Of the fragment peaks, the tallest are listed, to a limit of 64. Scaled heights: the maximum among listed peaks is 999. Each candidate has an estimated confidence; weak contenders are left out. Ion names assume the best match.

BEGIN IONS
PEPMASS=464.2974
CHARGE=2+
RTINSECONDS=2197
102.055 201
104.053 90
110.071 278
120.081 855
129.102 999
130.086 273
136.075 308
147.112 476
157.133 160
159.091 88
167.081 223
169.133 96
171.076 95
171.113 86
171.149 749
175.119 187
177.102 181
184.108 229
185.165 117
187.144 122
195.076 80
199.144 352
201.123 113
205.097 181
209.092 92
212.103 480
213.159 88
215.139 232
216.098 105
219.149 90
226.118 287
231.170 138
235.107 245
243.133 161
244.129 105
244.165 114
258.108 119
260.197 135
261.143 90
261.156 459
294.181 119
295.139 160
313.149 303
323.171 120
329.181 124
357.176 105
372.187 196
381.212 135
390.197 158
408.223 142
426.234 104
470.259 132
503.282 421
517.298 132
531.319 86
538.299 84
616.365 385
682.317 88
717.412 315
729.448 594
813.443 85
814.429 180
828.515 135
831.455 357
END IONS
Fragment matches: 147.112 -> y1+; 260.197 -> y2+; 517.298 -> y4+; 616.365 -> y5+; 729.448 -> y6+; 828.515 -> y7+; 199.144 -> b2+; 129.102 -> y1-H2O+; 130.086 -> y1-NH3+; 171.149 -> a2+; 357.176 -> internal VQE; 470.259 -> internal LVQE; 102.055 -> immonium E
Sequence: VVLVQELK [99%]
Modifications: none
Calculated mass: 926.5801 Da
Precursor error: +0.2 ppm
Backbone bonds with an ion: 6 of 7
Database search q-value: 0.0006
Protein: Titin-like isoform X3 (LOC116288075, A0A6P8HDK5)
Neutral mass: 926.580 Da

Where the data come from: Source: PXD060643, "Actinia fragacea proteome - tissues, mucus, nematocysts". In terms of species, the sample is from Actinia fragacea. Sample details: extract: SDT buffer protein extract, trypsin digest. Enzymatic digestion was performed using trypsin. The peptides were measured on Q Exactive HF.